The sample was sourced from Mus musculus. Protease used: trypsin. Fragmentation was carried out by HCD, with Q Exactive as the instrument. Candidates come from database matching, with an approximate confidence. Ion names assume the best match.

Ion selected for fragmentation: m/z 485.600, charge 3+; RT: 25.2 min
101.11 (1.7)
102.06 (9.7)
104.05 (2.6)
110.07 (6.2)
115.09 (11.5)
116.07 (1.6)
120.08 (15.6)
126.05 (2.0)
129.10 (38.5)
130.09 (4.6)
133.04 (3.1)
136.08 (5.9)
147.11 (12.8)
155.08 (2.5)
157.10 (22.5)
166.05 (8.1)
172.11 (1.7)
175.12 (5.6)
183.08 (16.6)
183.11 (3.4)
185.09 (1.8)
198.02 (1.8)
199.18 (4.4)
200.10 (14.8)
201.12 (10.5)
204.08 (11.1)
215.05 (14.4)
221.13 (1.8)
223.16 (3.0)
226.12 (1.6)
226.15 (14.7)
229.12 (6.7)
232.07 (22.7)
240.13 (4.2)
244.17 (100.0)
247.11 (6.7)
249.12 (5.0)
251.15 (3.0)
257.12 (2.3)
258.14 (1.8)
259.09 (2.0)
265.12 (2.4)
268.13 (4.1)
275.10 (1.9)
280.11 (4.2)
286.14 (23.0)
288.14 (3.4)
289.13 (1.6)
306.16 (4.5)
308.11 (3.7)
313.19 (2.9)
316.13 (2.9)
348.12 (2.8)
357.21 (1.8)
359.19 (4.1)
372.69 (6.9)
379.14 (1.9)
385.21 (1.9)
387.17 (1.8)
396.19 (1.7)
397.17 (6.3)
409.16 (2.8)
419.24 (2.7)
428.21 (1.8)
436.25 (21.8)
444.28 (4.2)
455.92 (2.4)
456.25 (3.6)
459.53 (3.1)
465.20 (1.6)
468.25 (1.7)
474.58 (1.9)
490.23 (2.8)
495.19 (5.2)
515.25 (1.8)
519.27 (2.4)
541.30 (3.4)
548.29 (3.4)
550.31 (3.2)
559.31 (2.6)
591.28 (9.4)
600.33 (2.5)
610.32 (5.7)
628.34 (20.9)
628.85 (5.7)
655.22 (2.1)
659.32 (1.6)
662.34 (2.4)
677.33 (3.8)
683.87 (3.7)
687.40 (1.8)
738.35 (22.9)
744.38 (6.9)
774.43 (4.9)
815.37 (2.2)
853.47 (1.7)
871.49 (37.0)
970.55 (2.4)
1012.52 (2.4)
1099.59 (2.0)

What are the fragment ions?
y1 at 147.11, y2 at 244.17, y4 at 444.28, y5 at 559.31, y6 at 687.40, y7 at 774.43, y8 at 871.49, y8++ at 436.25, y9 at 970.55, y10 at 1099.59, y10++ at 550.31, y12++ at 628.34, b2 at 200.10, b3 at 257.12, y1-H2O at 129.10, y1-NH3 at 130.09, y2-H2O at 226.15, y5-H2O at 541.30, y8-H2O at 853.47, y13-NH3++ at 683.87, b2-NH3 at 183.08, a2 at 172.11, internal GVE-H2O at 268.13, internal GVE at 286.14, internal PSK at 313.19, internal GVEV at 385.21, internal PSKD at 428.21, internal PSKDS at 515.25, imm(K) at 101.11, imm(E) at 102.06

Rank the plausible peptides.
AQGVEVPSKDSLPK
Assignment confidence: firm
Alternative assignments: -

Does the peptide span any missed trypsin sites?
1, after K9.

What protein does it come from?
Eukaryotic translation initiation factor 5B (Eif5b, Q05D44), residues 427 to 440.

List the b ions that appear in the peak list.
b2 and b3.